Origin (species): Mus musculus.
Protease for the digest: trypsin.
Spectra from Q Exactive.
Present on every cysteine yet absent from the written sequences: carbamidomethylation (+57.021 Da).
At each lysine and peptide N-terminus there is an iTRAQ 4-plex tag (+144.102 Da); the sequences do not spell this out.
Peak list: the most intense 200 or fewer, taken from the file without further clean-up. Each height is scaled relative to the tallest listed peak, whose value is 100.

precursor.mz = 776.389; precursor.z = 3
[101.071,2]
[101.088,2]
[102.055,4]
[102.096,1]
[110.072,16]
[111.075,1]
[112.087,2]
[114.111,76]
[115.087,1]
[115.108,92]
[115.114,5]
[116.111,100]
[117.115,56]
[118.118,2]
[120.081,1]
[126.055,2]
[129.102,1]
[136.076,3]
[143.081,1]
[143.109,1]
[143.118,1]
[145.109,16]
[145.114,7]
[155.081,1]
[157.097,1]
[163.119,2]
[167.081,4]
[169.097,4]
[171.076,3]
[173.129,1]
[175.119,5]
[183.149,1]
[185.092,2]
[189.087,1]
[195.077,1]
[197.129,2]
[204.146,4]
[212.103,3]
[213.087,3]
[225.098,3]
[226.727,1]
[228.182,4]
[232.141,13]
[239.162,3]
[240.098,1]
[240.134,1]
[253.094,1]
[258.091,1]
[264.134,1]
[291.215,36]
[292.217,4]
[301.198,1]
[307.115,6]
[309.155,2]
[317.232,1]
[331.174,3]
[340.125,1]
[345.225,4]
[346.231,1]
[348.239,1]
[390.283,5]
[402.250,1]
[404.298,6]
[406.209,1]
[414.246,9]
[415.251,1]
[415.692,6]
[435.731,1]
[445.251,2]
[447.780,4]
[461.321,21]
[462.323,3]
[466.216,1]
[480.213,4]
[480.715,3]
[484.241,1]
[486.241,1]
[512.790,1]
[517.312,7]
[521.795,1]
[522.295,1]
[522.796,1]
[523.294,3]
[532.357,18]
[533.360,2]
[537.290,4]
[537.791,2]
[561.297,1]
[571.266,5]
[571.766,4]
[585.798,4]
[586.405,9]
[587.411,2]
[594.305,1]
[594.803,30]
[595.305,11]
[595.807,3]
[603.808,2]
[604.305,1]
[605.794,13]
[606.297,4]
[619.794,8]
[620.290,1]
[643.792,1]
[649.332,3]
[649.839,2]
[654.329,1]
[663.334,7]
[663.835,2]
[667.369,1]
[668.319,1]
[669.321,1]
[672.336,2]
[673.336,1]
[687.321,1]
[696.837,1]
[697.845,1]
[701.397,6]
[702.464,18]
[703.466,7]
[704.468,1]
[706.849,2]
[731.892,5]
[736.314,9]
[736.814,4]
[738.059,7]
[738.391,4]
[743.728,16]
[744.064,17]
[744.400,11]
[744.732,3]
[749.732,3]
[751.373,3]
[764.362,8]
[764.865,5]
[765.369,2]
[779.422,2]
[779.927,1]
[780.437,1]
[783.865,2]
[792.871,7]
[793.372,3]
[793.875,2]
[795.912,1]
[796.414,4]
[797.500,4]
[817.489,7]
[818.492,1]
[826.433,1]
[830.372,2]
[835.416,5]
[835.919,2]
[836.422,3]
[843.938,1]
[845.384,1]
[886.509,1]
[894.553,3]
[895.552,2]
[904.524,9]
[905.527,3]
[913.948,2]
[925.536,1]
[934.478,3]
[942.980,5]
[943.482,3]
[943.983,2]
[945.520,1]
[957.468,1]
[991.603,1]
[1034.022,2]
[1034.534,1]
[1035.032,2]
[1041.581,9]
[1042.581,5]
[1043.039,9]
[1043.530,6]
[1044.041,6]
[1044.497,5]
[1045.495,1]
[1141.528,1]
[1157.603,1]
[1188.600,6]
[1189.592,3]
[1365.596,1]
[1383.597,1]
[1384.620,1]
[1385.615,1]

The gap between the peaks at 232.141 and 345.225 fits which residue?
The peaks are 113.084 apart, matching leucine or isoleucine (L/I) with residue mass 113.084.

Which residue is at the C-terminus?
The residue is lysine (K).

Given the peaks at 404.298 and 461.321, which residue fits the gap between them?
That is a gap of 57.023, so it matches glycine (G) (residue mass 57.021).

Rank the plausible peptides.
SLS(ph)EEKEDHSDGLAGLK
P(correct): 99%

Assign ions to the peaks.
116.111 -> reporter ion, 115.108 -> reporter ion, 114.111 -> reporter ion, 117.115 -> reporter ion, 291.215 -> y1, 594.803 -> b8-H3PO4 2+, 461.321 -> y3, 702.464 -> y6, 532.357 -> y4, 744.064 -> precursor-H3PO4 3+ isotope, 743.728 -> precursor-H3PO4 3+, 145.109 -> cleaved tag, 110.072 -> Imm-H, 232.141 -> b1, 595.305 -> b8-H3PO4 2+ isotope, 744.400 -> precursor-H3PO4 3+ 2nd isotope, 1041.581 -> y9, 904.524 -> y8, 414.246 -> b3-H3PO4, 764.362 -> b11-H3PO4 2+, 792.871 -> b12-H3PO4 2+, 703.466 -> y6 isotope, 817.489 -> y7, 663.334 -> b9-H3PO4 2+, 1188.600 -> b8-H3PO4, 404.298 -> y2, 764.865 -> b11-H3PO4 2+ isotope, 1042.581 -> y9 isotope, 115.114 -> reporter ion, 942.980 -> y15-H3PO4 2+, 102.055 -> Imm-E, 204.146 -> a1, 537.290 -> b7-H3PO4 2+, 292.217 -> y1 isotope, 345.225 -> b2, 225.098 -> internal HS, 793.372 -> b12-H3PO4 2+ isotope, 943.482 -> y15-H3PO4 2+ isotope, 595.807 -> b8-H3PO4 2+ 2nd isotope, 462.323 -> y3 isotope, 744.732 -> precursor-H3PO4 3+ 3rd isotope, 905.527 -> y8 isotope, 943.983 -> y15-H3PO4 2+ 2nd isotope, 706.849 -> b10-H3PO4 2+, 793.875 -> b12-H3PO4 2+ 2nd isotope, 533.360 -> y4 isotope, 663.835 -> b9-H3PO4 2+ isotope, 765.369 -> b11-H3PO4 2+ 2nd isotope, 118.118 -> reporter ion isotope, 672.336 -> b5-H3PO4, 779.422 -> y12 2+, 537.791 -> b7-H3PO4 2+ isotope, 818.492 -> y7 isotope, 886.509 -> y8-H2O, 346.231 -> b2 isotope, 643.792 -> b8 2+, 779.927 -> y12 2+ isotope, 704.468 -> y6 2nd isotope, 654.329 -> internal KEDH, 673.336 -> b5-H3PO4 isotope, 317.232 -> a2, 340.125 -> internal DHS, 415.251 -> b3-H3PO4 isotope, 111.075 -> Imm-H isotope, 253.094 -> internal DH

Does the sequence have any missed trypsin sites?
1 skipped, after K6.

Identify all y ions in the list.
y1, y2, y3, y4, y6, y7, y8, y9 and y12.

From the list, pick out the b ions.
b1, b2 and b8.